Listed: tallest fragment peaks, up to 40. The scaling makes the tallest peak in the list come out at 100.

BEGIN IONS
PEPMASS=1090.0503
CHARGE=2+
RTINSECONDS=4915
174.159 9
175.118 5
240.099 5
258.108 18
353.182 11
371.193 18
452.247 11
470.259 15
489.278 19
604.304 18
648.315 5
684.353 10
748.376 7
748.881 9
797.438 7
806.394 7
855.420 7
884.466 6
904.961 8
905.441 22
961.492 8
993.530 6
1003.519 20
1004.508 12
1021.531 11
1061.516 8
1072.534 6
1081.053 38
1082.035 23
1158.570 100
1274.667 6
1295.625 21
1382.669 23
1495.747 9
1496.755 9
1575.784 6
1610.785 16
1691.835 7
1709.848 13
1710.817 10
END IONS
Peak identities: 175.12 is y1+, 489.28 is y4+, 604.30 is y5+, 905.44 is y8+, 1004.51 is y9+, 1061.52 is y10+, 1158.57 is y11+, 1295.63 is y12+, 648.32 is y12++, 1382.67 is y13+, 1495.75 is y14+, 748.38 is y14++, 1610.79 is y15+, 1709.85 is y16+, 855.42 is y16++, 904.96 is y17++, 961.49 is y18++, 258.11 is b2+, 371.19 is b3+, 470.26 is b4+, 684.35 is b6+, 797.44 is b7+, 884.47 is b8+, 1021.53 is b9+, 1274.67 is b12+, 1575.78 is b15+, 1691.84 is y16-H2O+, 240.10 is b2-H2O+, 353.18 is b3-H2O+, 452.25 is b4-H2O+, 1003.52 is b9-H2O+, 993.53 is a9+, 1081.05 is p-H2O++, 748.88 is y14++ isotope, 1496.76 is y14+ isotope
Candidate: EQIVVDLSHPGVSVDDQVSR [99%]
Modifications: none; Calculated monoisotopic mass: 2178.0917 Da; Precursor error: -2.6 ppm; Intensity explained: 90%; Backbone bonds with an ion: 14 of 19; Protein: UDP-glucose 6-dehydrogenase (LOC100770435, A0A8C2MC28); Protein positions: 374-393; Taxon: Cricetulus griseus; Observed mass: 2178.086 Da

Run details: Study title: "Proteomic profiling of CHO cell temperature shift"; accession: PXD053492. The sample analysed here came from Cricetulus griseus. Sample conditions: strain: CHO-K1 (monoclonal antibody producing); material: cells; medium: SFM-II; treatment: 37 °C (no shift). Cleavage enzyme: trypsin. Spectra from Orbitrap Eclipse, fragmentation method HCD.